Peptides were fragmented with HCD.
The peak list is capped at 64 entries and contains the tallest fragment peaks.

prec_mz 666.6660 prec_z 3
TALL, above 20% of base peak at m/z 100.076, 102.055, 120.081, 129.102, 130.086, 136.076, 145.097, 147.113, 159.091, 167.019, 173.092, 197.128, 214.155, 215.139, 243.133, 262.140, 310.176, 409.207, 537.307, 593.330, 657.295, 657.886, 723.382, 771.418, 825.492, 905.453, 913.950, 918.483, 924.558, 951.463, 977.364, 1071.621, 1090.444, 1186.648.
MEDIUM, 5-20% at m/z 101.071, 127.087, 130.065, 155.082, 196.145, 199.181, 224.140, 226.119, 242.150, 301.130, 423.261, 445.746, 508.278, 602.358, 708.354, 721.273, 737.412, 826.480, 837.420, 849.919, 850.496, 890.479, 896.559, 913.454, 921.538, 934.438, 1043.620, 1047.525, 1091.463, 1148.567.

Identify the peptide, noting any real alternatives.
ATQLRGGSFENNWNIYK - secure

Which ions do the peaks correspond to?
147.113  y1 +K
310.176  y2 +Y
423.261  y3 +I
537.307  y4 +N
723.382  y5 +W
837.420  y6 +N
951.463  y7 +N
913.454  y15^2
173.092  b2 +AT
771.418  b8
918.483  b9 +F
1047.525  b10 +E
129.102  y1-H2O
130.086  y1-NH3
934.438  y7-NH3
155.082  b2-H2O
145.097  a2
890.479  a9
101.071  immonium Q
102.055  immonium E
120.081  immonium F
136.076  immonium Y
159.091  immonium W
913.950  y15^2 13C

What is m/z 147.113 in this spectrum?
The peak at m/z 147.113 is the ion y1, which here means the last residue (K), charge 1+.

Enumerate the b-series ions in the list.
b2, b8, b9 and b10.